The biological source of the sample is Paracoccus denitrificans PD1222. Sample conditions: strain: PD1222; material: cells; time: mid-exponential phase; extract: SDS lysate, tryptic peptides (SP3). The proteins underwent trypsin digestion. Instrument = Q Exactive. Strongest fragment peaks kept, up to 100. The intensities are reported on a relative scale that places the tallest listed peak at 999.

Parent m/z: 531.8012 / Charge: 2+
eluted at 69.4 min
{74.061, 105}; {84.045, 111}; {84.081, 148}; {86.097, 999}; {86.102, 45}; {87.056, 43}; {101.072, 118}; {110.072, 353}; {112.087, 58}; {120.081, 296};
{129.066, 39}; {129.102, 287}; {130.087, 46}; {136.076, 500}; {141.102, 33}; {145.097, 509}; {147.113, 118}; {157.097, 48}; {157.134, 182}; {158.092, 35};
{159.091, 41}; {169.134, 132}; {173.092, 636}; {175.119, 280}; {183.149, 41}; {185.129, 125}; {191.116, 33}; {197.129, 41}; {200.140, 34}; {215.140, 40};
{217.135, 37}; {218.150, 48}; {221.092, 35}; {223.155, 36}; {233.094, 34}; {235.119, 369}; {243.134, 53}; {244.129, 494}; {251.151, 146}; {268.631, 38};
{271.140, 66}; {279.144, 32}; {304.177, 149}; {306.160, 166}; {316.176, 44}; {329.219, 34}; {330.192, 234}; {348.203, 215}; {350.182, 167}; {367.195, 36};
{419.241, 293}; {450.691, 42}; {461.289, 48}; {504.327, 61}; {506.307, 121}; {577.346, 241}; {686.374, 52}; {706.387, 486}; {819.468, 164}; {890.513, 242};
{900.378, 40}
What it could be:
  TAAIEAFIAR (confidence 99%)
Modifications: none | Precursor error: +0.8 ppm | Bond coverage: 6 of 9 | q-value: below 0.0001 | Precursor neutral mass: 1061.588 Da
Ion assignments:
74.061,a1
84.045,imm. E-H2O
86.097,imm. L/I
112.087,imm. R-NH3
120.081,imm. F
145.097,a2
157.134,internal AI-CO
158.092,y1-NH3
173.092,b2
175.119,y1
185.129,internal AI
215.140,internal IE-CO
243.134,internal IE
244.129,b3
506.307,y4
577.346,y5
706.387,y6
819.468,y7
890.513,y8